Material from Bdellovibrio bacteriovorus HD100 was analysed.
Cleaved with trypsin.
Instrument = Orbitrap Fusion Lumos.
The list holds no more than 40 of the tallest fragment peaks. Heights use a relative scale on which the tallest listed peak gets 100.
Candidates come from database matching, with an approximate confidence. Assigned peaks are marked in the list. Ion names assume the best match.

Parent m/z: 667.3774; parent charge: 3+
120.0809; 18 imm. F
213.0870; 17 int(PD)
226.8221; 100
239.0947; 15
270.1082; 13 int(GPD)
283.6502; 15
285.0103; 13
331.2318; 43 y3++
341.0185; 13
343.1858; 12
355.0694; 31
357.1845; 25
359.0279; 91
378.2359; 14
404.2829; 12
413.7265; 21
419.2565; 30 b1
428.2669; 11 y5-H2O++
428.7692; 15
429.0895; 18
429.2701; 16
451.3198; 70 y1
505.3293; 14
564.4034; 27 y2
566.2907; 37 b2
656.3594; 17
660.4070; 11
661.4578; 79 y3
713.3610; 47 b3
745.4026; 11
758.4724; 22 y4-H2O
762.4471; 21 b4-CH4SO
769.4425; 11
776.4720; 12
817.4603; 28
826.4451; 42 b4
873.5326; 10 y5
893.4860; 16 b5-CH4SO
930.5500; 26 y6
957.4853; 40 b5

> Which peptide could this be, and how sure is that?
[TMTpro]-NM[Oxidation]FLMLGPDPLK[TMTpro] 99%

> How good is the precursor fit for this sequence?
By calculation the m/z is 667.3783, which means an error of -1.4 ppm.

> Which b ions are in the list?
b1, b2, b3, b4 and b5.

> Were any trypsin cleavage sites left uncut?
No site was missed.